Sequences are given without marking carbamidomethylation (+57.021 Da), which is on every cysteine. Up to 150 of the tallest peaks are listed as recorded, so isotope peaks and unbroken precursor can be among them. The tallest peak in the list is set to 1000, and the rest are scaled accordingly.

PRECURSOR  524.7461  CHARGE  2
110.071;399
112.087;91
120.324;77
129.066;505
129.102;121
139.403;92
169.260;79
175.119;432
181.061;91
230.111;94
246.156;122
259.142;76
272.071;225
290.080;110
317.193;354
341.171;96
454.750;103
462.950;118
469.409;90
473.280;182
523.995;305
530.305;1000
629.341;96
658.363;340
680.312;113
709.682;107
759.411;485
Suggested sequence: ECTQGGVAAR
Certainty: secure, 99%
Modifications: only the fixed ones; Calculated monoisotopic mass: 1047.4767 Da; Share of listed intensity explained: 58%; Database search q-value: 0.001; Observed mass: 1047.478 Da; Order taken from the database: E1-C2, G6-V7
Assignments:
m/z 530.305: y(6)
m/z 759.411: y(8)
m/z 175.119: y(1)
m/z 317.193: y(3)
m/z 658.363: y(7)
m/z 272.071: b(2)-H2O
m/z 473.280: y(5)
m/z 246.156: y(2)
m/z 290.080: b(2)
m/z 230.111: TQ internal
m/z 112.087: imm. R-NH3

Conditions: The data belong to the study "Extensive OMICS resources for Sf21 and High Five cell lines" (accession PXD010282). Organisms in this study: Spodoptera frugiperda and Trichoplusia ni. Conditions of this sample: strain: Sf21; material: cells; extract: tryptic peptides, high pH reversed-phase prefractionated; method: MaxQuant Andromeda peak list, HCD FTMS. Digestion was done with trypsin. These are deconvoluted peaks, so an ion of higher charge, the precursor included, can appear at its 1+ m/z.